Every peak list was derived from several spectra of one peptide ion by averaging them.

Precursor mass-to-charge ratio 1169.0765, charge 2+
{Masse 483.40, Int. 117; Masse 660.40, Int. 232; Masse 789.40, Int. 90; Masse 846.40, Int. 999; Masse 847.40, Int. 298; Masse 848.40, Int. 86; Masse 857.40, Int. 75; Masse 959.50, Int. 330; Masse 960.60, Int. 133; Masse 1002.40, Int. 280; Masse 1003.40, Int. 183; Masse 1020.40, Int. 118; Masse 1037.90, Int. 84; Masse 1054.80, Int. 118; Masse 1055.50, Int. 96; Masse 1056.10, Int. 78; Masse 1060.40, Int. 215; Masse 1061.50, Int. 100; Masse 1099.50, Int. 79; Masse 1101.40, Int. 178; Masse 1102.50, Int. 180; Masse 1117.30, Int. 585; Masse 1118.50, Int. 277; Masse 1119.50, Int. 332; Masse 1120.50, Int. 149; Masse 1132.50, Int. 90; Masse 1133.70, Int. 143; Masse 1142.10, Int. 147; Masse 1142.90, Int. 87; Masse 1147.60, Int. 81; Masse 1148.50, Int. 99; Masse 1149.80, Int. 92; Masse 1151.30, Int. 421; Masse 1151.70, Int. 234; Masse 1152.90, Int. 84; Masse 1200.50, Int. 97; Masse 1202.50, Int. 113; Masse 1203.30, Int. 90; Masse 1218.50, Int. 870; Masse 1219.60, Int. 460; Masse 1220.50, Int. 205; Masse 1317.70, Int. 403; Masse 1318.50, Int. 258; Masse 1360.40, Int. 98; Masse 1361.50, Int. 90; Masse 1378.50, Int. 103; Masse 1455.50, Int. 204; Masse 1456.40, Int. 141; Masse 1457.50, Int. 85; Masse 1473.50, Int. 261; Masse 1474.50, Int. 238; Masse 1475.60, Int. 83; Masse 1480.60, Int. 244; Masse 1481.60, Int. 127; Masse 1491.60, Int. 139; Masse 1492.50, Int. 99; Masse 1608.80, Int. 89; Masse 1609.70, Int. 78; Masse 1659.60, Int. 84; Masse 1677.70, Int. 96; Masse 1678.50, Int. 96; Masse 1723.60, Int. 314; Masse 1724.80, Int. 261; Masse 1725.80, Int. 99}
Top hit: EVSNAIDQYVTGTIGEGEDLVK
Chance of being right: 0.99
Mods: none
Theoretical neutral mass: 2336.1384 Da
Matched intensity: 72%
Cleavages seen: 11 of 21
Protein: Bifunctional purine biosynthesis protein ATIC (Atic, O35567)
Location: 486-507
Species: Rattus norvegicus
Order taken from the database: E1-I6, G17-K22
Peak labels: 660.40 -> y6; 789.40 -> y7; 846.40 -> y8; 959.50 -> y9; 1060.40 -> y10; 1117.30 -> y11; 1218.50 -> y12; 1317.70 -> y13; 1480.60 -> y14; 1608.80 -> y15; 1723.60 -> y16; 857.40 -> b8; 1020.40 -> b9; 1119.50 -> b10; 1378.50 -> b13; 1491.60 -> b14; 1677.70 -> b16; 1099.50 -> y11-H2O; 1200.50 -> y12-H2O; 1002.40 -> b9-H2O; 1101.40 -> b10-H2O; 1102.50 -> b10-NH3; 1202.50 -> b11-H2O; 1473.50 -> b14-H2O; 1659.60 -> b16-H2O; 847.40 -> y8 iso1; 960.60 -> y9 iso1; 1061.50 -> y10 iso1; 1118.50 -> y11 iso1; 1120.50 -> b10 iso1; 1203.30 -> b11-H2O iso1; 1219.60 -> y12 iso1; 1318.50 -> y13 iso1; 1474.50 -> b14-H2O iso1; 1481.60 -> y14 iso1; 1492.50 -> b14 iso1; 1609.70 -> y15 iso1; 1678.50 -> b16 iso1

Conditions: Sample source (organism): Rattus norvegicus. The method of fragmentation was CID. Fragment m/z values are accurate only to about 0.5.